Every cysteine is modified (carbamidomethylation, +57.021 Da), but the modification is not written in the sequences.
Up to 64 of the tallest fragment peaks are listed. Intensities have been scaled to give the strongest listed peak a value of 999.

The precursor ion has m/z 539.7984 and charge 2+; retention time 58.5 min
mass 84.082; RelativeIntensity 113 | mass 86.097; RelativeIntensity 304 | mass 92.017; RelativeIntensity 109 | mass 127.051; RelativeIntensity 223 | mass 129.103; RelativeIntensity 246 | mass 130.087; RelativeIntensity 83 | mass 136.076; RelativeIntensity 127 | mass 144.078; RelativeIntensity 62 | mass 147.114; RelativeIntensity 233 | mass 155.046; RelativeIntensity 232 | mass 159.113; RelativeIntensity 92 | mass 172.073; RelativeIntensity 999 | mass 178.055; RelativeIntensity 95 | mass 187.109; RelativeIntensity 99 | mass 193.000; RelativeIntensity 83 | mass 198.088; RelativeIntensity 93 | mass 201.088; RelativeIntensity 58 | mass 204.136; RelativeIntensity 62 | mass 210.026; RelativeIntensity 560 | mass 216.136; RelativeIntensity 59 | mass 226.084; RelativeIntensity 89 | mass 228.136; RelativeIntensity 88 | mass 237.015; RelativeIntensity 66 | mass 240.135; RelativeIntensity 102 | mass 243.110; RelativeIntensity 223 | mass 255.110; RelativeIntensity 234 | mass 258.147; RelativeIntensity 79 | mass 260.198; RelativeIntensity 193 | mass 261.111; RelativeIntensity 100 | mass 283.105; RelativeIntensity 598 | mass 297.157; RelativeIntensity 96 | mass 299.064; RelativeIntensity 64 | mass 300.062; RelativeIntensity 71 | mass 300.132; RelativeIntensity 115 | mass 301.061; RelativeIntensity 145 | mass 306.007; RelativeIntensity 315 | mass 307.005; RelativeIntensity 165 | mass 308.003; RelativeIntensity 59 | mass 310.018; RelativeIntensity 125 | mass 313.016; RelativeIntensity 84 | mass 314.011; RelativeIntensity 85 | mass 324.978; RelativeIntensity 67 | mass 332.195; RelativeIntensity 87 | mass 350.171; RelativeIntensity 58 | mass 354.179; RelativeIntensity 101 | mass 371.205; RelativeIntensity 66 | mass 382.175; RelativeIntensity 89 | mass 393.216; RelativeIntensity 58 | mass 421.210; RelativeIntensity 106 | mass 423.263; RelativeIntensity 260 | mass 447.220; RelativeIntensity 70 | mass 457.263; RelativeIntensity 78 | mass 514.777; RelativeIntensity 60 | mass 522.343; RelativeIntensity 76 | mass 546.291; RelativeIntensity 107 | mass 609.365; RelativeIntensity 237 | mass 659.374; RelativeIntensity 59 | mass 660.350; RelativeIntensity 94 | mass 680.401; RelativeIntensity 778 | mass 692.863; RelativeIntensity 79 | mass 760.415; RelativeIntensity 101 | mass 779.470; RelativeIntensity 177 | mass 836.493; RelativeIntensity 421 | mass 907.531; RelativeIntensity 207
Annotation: y1+ (147.114), y2+ (260.198), y3+ (423.263), y5+ (609.365), y6+ (680.401), y7+ (779.470), y8+ (836.493), y9+ (907.531), b2+ (172.073), b3+ (243.110), b4+ (300.132), y1-H2O+ (129.103), y1-NH3+ (130.087), y6-NH3++ (332.195), b2-NH3+ (155.046), b3-NH3+ (226.084), b4-NH3+ (283.105), b5-NH3+ (382.175), a2+ (144.078), internal SV-CO (159.113), internal SV (187.109), internal AGV (228.136), internal VAS-H2O (240.135), internal VAS (258.147), internal SVY (350.171), internal ASVY (421.210), K-NH3 immonium (84.082), L/I immonium (86.097), Y immonium (136.076)
Best hit: GNAGVASVYLK
Conf.: 99%
Close rivals: nothing close
Modifications: none
Molecular formula: C48H79N13O15
Calculated monoisotopic mass: 1077.5819 Da
Explained intensity: 62%
Bond coverage: 8 of 10
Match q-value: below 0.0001
Measured neutral mass: 1077.582 Da
Order not shown by the fragments: G1-N2, S7-V8

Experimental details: Protein digestion was performed with trypsin. Which instrument? Q Exactive.